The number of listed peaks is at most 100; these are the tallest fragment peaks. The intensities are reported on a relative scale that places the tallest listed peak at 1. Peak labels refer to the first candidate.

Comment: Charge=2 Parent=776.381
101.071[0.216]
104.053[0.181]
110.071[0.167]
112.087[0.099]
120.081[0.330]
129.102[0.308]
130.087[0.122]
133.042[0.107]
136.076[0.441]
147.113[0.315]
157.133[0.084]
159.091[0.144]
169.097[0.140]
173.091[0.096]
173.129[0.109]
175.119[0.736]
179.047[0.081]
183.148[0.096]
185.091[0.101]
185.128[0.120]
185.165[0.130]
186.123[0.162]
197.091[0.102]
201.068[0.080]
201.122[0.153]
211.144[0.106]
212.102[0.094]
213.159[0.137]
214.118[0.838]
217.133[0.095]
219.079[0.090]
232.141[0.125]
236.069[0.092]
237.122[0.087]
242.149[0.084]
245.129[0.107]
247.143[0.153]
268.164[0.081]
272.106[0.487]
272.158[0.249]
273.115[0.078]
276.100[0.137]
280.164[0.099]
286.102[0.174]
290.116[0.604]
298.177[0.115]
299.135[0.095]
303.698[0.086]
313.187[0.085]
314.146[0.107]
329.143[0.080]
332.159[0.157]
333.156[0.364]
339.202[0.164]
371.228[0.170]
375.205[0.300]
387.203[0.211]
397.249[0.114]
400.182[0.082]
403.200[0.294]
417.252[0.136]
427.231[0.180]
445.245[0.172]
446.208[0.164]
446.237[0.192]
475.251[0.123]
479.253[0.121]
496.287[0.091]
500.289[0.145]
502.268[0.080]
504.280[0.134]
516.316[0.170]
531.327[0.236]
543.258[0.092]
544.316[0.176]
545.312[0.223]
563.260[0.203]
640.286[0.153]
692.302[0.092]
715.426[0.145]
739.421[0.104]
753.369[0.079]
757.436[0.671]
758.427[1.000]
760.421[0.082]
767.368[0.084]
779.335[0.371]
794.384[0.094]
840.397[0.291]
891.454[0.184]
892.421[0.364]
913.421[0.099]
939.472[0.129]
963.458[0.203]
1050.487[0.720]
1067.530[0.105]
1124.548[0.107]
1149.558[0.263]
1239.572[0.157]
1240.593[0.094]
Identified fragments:
y1 +K 147.113
y4 +C(cam)QQ 563.260
y5 +E 692.302
y6 +S 779.335
y7 +L 892.421
y8 +A 963.458
y9 +S 1050.487
y10 +V 1149.558
b2 +MS 219.079
b3 +A 290.116
b4 +L 403.200
b5 +V 502.268
y1-H2O 129.102
y1-NH3 130.087
b2-H2O 201.068
b3-H2O 272.106
a4 375.205
precursor-H2O²⁺ 767.368
internal SAL 272.158
internal SALV 371.228
immonium Q 101.071
immonium M 104.053
immonium C(cam) 133.042
Match: MSALVSALSEC(cam)QQK
Confidence: confident, 99%
PTMs: carbamidomethylation on C11
Theoretical neutral mass: 1550.7433 Da
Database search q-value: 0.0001
Precursor neutral mass: 1550.747 Da

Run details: Sample species: Arabidopsis thaliana. Peptides were generated by digestion with trypsin. Run on LTQ, fragmented with HCD.